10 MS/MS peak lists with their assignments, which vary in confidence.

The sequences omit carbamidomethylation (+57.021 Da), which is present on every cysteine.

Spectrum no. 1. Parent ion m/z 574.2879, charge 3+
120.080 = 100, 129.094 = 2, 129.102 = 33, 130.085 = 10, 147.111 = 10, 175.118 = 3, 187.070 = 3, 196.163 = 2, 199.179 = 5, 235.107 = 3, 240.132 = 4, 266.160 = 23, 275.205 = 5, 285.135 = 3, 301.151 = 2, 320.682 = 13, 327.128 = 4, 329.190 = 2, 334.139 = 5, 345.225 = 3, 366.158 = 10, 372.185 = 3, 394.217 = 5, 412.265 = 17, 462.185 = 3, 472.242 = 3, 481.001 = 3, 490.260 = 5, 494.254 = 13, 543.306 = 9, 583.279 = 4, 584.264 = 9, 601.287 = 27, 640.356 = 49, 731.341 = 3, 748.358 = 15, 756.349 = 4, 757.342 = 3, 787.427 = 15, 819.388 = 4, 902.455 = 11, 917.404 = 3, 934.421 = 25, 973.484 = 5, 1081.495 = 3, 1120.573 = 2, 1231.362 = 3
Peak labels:
- 120.080: b2-H2O^2
- 640.356: y5
- 129.102: y1-H2O
- 601.287: b5
- 934.421: b8
- 266.160: internal HK
- 412.265: y3
- 787.427: y6
- 748.358: b6
- 494.254: internal PMHK
- 320.682: y5^2
- 902.455: y7
- 366.158: internal PMH
- 130.085: y1-NH3
- 147.111: y1
- 584.264: b5-NH3
- 543.306: y4
- 973.484: y8
- 334.139: internal FAD
- 275.205: y2
- 394.217: y6^2
- 583.279: b5-H2O
- 819.388: b7
- 240.132: b2-NH3
- 731.341: b6-NH3
- 1081.495: b9
- 917.404: b8-NH3
- 372.185: b3
- 187.070: internal AD
- 1120.573: y9
- 301.151: b5^2
Proposed sequence: KQN[+0.9840]TQFADFPMHKK
Certainty: leaning, 70%
Competing matches: KQ[+0.9840]NTQFADFPMHKK - doubtful, 20%; KQNTQ[+0.9840]FADFPMHKK - doubtful, 10%
The site of the modification is ambiguous.

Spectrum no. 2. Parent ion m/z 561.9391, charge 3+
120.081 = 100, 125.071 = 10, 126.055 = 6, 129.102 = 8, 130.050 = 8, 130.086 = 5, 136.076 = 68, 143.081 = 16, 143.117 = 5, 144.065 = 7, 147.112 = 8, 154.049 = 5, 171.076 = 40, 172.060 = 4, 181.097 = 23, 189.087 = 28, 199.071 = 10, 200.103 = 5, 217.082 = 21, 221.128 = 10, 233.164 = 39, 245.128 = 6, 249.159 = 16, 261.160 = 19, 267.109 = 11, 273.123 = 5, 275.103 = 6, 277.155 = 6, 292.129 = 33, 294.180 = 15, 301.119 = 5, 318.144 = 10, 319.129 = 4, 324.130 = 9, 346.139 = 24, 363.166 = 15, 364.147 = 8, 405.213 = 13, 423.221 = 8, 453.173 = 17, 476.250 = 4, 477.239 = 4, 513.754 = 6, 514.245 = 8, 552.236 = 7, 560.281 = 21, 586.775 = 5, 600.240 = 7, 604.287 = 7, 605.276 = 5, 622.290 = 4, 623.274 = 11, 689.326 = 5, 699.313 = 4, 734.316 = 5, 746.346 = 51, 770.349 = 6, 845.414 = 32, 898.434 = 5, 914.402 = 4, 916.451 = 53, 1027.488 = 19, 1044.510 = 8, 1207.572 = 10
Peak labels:
- 120.081: Imm-F
- 136.076: Imm-Y
- 916.451: y8
- 746.346: y6
- 233.164: internal FL-CO
- 292.129: internal YQ
- 845.414: y7
- 189.087: a2
- 346.139: b3-H2O
- 560.281: y4
- 217.082: b2
- 1027.488: y9-NH3
- 261.160: internal FL
- 453.173: internal GEHE
- 363.166: internal YQA
- 294.180: y2
- 405.213: y3-H2O
- 267.109: internal EH
- 623.274: b5-NH3
- 199.071: b2-H2O
- 1207.572: y10
- 324.130: internal GEH
- 129.102: y1-H2O
- 147.112: y1
- 514.245: y9-NH3^2
- 1044.510: y9
- 364.147: b3
- 423.221: y3
- 604.287: y10^2
- 513.754: y9-H2O^2
- 277.155: y2-NH3
- 689.326: y5
- 130.086: y1-NH3
- 898.434: y8-H2O
- 200.103: internal QA
- 622.290: b5-H2O
- 476.250: internal LYQA
- 477.239: b4
Proposed sequence: N[+0.9840]TFLYQAVGEHEFK
Certainty: confident, 99%
Competing matches: none
PTMs: deamidation on N1 | Precursor mass error: +0.9 ppm | Share of listed intensity explained: 76% | Residues the ladder does not order: N1-T2

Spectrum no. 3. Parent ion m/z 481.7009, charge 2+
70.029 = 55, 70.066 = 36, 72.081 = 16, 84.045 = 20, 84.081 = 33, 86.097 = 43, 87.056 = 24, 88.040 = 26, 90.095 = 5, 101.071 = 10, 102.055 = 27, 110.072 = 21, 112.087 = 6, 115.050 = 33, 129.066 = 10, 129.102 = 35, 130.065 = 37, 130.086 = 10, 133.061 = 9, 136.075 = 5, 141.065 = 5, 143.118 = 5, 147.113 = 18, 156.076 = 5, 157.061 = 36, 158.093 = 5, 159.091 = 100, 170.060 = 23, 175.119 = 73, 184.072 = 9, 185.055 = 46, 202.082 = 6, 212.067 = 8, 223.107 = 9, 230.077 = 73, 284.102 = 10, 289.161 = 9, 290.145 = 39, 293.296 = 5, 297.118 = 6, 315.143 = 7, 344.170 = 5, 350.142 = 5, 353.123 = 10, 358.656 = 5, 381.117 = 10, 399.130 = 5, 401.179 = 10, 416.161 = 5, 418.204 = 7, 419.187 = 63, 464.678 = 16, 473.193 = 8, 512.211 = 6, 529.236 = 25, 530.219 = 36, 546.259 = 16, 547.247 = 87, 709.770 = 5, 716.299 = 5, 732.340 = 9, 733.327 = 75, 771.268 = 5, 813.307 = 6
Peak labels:
- 159.091: Imm-W
- 547.247: y4
- 733.327: y5
- 175.119: y1
- 230.077: b2
- 419.187: y3
- 290.145: y2
- 530.219: y4-NH3
- 102.055: Imm-E
- 88.040: a1
- 529.236: y4-H2O
- 87.056: Imm-N
- 84.045: Imm-E-H2O
- 401.179: y3-H2O
- 101.071: Imm-Q
- 473.193: p-NH3^2
- 212.067: b2-H2O
- 315.143: internal WQ
- 202.082: a2
- 112.087: Imm-R-NH3
- 358.656: y5-NH3^2
- 416.161: b3
- 399.130: b3-NH3
- 716.299: y5-NH3
- 158.093: y1-NH3
Proposed sequence: N[+0.9840]NWQEN[+0.9840]R
Certainty: tentative, 50%
Competing matches: NN[+0.9840]WQEN[+0.9840]R - tentative, 50%
The site of the modification is ambiguous.

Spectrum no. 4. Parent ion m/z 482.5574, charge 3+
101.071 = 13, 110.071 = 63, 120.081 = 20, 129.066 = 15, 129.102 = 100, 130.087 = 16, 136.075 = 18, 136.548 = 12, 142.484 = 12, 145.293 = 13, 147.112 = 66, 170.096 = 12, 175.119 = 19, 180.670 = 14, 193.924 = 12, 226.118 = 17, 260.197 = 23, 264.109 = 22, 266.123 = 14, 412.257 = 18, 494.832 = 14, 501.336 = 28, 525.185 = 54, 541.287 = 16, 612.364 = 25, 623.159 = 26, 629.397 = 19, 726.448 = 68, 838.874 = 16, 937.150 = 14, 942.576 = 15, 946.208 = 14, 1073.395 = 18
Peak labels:
- 129.102: y1-H2O
- 726.448: y6
- 147.112: y1
- 110.071: Imm-H
- 525.185: b5-H3PO4
- 501.336: y4
- 623.159: b5
- 612.364: y5-NH3
- 260.197: y2
- 264.109: b3-H3PO4
- 629.397: y5
- 412.257: y7^2
- 226.118: internal PQ
- 130.087: y1-NH3
- 101.071: Imm-Q
Proposed sequence: S[+79.9663]GHM[+15.9949]NPPQIQLK
Certainty: confident, 99%
Competing matches: none
PTMs: phosphorylation on S1 and oxidation on M4 | Precursor mass error: -2.1 ppm | Share of listed intensity explained: 68% | Residues the ladder does not order: S1-N5, I9-Q10

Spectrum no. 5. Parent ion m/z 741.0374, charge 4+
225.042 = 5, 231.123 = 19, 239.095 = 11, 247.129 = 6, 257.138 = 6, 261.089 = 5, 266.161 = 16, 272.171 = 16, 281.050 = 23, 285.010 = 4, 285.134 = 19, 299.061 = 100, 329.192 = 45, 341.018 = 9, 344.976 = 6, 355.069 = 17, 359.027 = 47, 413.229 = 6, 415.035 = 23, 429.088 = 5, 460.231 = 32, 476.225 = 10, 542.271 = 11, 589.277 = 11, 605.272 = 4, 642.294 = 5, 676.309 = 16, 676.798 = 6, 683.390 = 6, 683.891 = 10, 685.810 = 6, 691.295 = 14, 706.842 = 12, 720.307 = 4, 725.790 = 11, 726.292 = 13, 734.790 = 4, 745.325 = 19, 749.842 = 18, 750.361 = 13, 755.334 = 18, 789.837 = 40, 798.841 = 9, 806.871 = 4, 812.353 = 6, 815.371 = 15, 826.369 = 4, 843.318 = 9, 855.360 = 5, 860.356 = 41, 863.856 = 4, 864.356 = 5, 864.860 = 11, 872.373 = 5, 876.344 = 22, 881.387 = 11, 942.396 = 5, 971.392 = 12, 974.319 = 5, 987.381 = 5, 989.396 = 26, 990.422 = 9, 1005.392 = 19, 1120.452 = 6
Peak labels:
- 329.192: y3
- 860.356: y8-H3PO4
- 789.837: b15-H2O^2
- 460.231: y4
- 989.396: y9-H3PO4
- 745.325: y7-H3PO4
- 285.134: internal HF
- 755.334: b14^2
- 749.842: b15-H3PO4^2
- 676.309: y6
- 272.171: y2
- 266.161: b2
- 815.371: b16-H3PO4^2
- 691.295: b12^2
- 542.271: b4
- 589.277: y5
- 843.318: y7
- 798.841: b15^2
- 413.229: b3
- 257.138: internal HF-CO
- 864.356: b16^2
- 974.319: y17^2
- 261.089: internal EM
- 855.360: b16-H2O^2
Proposed sequence: KHFESTGRAS[+79.9663]AEGASMM[+15.9949]EDS[+79.9663]SEMGPR
Certainty: leaning, 80%
Competing matches: KHFESTGRAS[+79.9663]AEGASM[+15.9949]MEDS[+79.9663]SEMGPR - doubtful, 10%; KHFES[+79.9663]TGRASAEGASM[+15.9949]MEDS[+79.9663]SEMGPR - doubtful, 5%
The site of the modification is ambiguous.

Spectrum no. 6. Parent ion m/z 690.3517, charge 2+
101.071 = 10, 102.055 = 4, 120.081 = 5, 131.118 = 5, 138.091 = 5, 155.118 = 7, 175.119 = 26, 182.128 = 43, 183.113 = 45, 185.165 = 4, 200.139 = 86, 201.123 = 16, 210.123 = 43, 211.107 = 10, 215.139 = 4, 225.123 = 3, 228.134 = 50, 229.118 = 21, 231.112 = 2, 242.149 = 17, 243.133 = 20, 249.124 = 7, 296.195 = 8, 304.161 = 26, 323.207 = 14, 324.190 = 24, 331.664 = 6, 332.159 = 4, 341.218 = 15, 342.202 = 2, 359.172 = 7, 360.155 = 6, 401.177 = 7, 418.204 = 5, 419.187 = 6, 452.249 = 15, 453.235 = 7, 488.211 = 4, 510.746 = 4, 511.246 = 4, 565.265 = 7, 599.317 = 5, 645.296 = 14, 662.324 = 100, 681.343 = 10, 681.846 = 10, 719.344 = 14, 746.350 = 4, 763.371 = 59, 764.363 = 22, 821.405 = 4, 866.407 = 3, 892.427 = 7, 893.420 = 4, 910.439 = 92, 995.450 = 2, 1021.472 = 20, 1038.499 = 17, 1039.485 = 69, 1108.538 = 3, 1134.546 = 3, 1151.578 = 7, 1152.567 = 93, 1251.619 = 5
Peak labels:
- 662.324: y5
- 1152.567: y9
- 910.439: y7
- 200.139: a2
- 1039.485: y8
- 763.371: y6
- 228.134: b2
- 210.123: b2-H2O
- 304.161: y2
- 175.119: y1
- 324.190: b3-NH3
- 764.363: y6 isotope
- 1021.472: y8-H2O
- 243.133: internal IQ[+0.9840]
- 341.218: b3
- 452.249: b4-H2O
- 323.207: b3-H2O
- 645.296: y5-NH3
- 101.071: a1
- 681.846: p-H2O^2 isotope
- 211.107: b2-NH3
- 681.343: p-H2O^2
- 453.235: b4-NH3
- 892.427: y7-H2O
- 249.124: internal FT
- 401.177: y3-NH3
- 359.172: internal PFN
- 331.664: y5^2
- 120.081: Imm-F
- 418.204: y3
- 599.317: b5-H2O
- 102.055: Imm-E
- 215.139: internal IQ[+0.9840]-CO
- 488.211: internal PFNE
- 893.420: y7-NH3
- 746.350: y6-NH3
- 1134.546: y9-H2O
- 231.112: internal FT-H2O
- 342.202: internal VIQ[+0.9840]
Proposed sequence: QVIQ[+0.9840]FTPFNER
Certainty: confident, 99%
Competing matches: none
PTMs: deamidation on Q4 | Precursor mass error: +0.5 ppm | Share of listed intensity explained: 78% | Residues the ladder does not order: Q1-V2, P7-F8

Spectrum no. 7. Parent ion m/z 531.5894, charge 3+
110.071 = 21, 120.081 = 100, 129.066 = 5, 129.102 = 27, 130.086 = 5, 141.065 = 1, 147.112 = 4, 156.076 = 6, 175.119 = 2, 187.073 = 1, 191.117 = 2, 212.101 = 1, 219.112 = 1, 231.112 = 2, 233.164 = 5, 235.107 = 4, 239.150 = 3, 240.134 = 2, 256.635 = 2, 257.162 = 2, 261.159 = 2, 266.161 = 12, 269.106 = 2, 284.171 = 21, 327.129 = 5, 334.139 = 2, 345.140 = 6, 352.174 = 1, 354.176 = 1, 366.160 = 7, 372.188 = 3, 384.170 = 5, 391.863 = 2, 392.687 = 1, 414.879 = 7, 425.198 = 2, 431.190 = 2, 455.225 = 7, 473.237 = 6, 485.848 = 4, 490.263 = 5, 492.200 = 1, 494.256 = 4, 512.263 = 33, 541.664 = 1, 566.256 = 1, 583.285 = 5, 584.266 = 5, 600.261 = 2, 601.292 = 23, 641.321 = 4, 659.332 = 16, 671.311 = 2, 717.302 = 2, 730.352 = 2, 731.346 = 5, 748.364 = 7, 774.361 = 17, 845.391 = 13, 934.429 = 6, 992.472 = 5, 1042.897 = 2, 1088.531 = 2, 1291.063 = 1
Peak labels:
- 120.081: b2-H2O^2
- 512.263: y4
- 129.102: y1-H2O
- 601.292: b5
- 284.171: y2
- 110.071: Imm-H
- 774.361: y6
- 659.332: y5
- 845.391: y7
- 266.161: y2-H2O
- 455.225: b4-H2O
- 748.364: b6
- 366.160: internal PMH
- 473.237: b4
- 934.429: b8
- 345.140: internal QN[+0.9840]T
- 992.472: y8
- 584.266: b5-NH3
- 130.086: y1-NH3
- 327.129: internal QN[+0.9840]T-H2O
- 583.285: b5-H2O
- 731.346: b6-NH3
- 147.112: y1
- 494.256: y4-H2O
- 372.188: b3
- 239.150: b2-H2O
- 240.134: b2-NH3
- 334.139: internal FAD
- 256.635: y4^2
- 257.162: b2
- 191.117: internal FA-CO
- 269.106: internal MH
- 431.190: internal ADFP
- 730.352: b6-H2O
- 219.112: internal FA
- 187.073: internal AD
- 354.176: b3-H2O
Proposed sequence: KQN[+0.9840]TQFADFPMHK
Certainty: fairly confident, 95%
Competing matches: none
PTMs: deamidation on N3 | Precursor mass error: +0.7 ppm | Share of listed intensity explained: 84% | Residues the ladder does not order: K1-Q2, P10-M11

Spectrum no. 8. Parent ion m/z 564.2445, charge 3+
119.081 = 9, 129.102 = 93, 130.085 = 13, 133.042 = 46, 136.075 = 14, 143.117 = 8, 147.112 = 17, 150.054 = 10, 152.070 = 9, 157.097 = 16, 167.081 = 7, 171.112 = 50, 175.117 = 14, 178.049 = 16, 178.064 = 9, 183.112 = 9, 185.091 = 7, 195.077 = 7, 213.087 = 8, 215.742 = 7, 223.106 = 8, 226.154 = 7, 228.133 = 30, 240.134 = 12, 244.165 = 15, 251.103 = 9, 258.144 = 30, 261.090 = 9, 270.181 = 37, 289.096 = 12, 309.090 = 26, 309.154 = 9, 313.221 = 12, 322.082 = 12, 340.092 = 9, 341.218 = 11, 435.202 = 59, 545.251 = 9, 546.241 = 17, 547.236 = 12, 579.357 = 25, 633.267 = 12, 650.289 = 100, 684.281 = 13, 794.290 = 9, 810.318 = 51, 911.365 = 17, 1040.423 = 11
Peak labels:
- 650.289: y5
- 129.102: y1-H2O
- 435.202: y3
- 810.318: y6
- 171.112: b2
- 133.042: Imm-C(cam)
- 270.181: b3
- 228.133: internal GVA
- 258.144: y2-NH3
- 911.365: y7
- 546.241: y4-NH3
- 147.112: y1
- 157.097: internal GV
- 136.075: Imm-Y
- 130.085: y1-NH3
- 633.267: y5-NH3
- 289.096: internal QC
- 547.236: y4-NH3 isotope
- 313.221: a4
- 1040.423: y8
- 341.218: b4
- 545.251: y4-H2O
- 143.117: a2
Proposed sequence: IGVAYM[+15.9949]ETCSQCQK
Certainty: confident, 99%
Competing matches: none
PTMs: oxidation on M6 | Precursor mass error: -2.6 ppm | Share of listed intensity explained: 71% | Residues the ladder does not order: I1-G2, Y5-M6, S10-Q11, C12-Q13

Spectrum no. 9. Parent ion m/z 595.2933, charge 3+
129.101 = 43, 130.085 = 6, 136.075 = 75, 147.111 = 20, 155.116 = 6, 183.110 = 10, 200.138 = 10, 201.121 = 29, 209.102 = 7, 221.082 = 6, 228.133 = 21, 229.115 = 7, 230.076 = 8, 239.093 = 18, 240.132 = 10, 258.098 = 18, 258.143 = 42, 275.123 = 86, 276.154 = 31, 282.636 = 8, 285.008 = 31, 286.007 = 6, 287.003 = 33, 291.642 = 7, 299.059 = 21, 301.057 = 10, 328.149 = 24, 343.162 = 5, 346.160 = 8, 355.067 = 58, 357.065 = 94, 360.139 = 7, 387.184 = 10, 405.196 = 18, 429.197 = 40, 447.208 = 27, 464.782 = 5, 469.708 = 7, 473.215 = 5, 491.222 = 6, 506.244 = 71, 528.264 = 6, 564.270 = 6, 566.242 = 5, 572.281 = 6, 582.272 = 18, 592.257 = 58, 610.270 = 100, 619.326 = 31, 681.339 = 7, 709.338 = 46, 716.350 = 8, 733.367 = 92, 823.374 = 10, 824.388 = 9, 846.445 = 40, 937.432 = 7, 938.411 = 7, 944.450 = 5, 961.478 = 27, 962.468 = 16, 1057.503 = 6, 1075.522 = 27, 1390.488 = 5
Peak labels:
- 610.270: b5
- 733.367: y6
- 275.123: b2
- 136.075: Imm-Y
- 506.244: y4
- 592.257: b5-H2O
- 709.338: b6
- 129.101: y1-H2O
- 258.143: y2-H2O
- 846.445: y7
- 429.197: b4-H2O
- 619.326: y5
- 276.154: y2
- 201.121: internal N[+0.9840]L-CO
- 1075.522: y9
- 961.478: y8
- 447.208: b4
- 328.149: b3-H2O
- 228.133: internal LN
- 147.111: y1
- 405.196: y3
- 582.272: a5
- 962.468: y8 isotope
- 387.184: y3-H2O
- 200.138: internal LN-CO
- 823.374: b7
- 824.388: b7 isotope
- 346.160: b3
- 230.076: internal NN[+0.9840]
- 681.339: a6
- 938.411: b8
- 360.139: internal TEE
- 469.708: b8^2
- 229.115: internal N[+0.9840]L
- 209.102: internal HA
- 1057.503: y9-H2O
- 130.085: y1-NH3
- 944.450: y8-NH3
- 343.162: internal NN[+0.9840]L
- 473.215: internal HATY
Proposed sequence: HHATYVNN[+0.9840]LNITEEK
Certainty: confident, 98%
Competing matches: none
PTMs: deamidation on N8 | Precursor mass error: +2.5 ppm | Share of listed intensity explained: 74% | Residues the ladder does not order: none

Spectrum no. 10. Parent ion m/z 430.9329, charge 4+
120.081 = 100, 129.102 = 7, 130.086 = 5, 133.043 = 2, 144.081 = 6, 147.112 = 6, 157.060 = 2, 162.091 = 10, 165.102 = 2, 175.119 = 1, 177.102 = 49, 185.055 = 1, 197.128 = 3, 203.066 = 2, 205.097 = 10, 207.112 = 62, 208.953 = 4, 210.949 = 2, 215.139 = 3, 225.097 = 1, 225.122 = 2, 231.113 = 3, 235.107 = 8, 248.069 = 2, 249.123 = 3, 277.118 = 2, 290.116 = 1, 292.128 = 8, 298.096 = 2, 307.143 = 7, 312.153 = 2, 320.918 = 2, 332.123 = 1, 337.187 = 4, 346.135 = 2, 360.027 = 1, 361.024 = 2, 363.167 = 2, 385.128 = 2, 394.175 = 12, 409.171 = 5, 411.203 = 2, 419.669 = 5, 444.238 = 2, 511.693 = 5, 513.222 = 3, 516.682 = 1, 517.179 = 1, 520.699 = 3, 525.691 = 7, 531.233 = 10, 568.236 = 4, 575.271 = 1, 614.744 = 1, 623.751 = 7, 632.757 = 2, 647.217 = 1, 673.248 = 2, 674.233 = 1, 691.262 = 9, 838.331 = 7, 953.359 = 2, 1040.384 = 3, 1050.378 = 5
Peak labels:
- 120.081: Imm-F
- 207.112: a2
- 177.102: internal FG-CO
- 394.175: y3
- 205.097: internal FG
- 531.233: y4
- 691.262: y5
- 235.107: b2
- 292.128: b3
- 838.331: y6
- 129.102: y1-H2O
- 307.143: y2
- 147.112: y1
- 419.669: y6^2
- 511.693: y8-H2O^2
- 409.171: y13^4
- 130.086: y1-NH3
- 568.236: b5
- 520.699: y8^2
- 249.123: internal FE-CO
- 513.222: y4-H2O
- 1040.384: y8
- 298.096: internal CH
- 133.043: Imm-C(cam)
- 632.757: y10-H2O^2
- 385.128: internal CHS
- 953.359: y7
- 346.135: y5^2
- 277.118: internal FE
- 203.066: internal SD
- 673.248: y5-H2O
- 248.069: internal SC
- 225.097: internal HS
- 674.233: y5-NH3
- 185.055: internal SD-H2O
- 290.116: y2-NH3
Proposed sequence: SFGFELSDFCHSCK
Certainty: confident, 99%
Competing matches: none
PTMs: only the fixed ones | Precursor mass error: +0.2 ppm | Share of listed intensity explained: 82% | Residues the ladder does not order: F4-E5

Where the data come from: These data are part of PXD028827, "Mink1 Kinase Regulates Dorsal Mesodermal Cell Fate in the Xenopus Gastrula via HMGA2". Organism of origin: Xenopus tropicalis. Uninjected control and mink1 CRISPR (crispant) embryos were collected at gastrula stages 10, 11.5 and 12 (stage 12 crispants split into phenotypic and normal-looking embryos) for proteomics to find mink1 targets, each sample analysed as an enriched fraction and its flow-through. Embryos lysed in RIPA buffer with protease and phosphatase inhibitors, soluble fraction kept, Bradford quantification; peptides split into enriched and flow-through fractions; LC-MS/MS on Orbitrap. Measurements were performed with LTQ Orbitrap Elite as the instrument.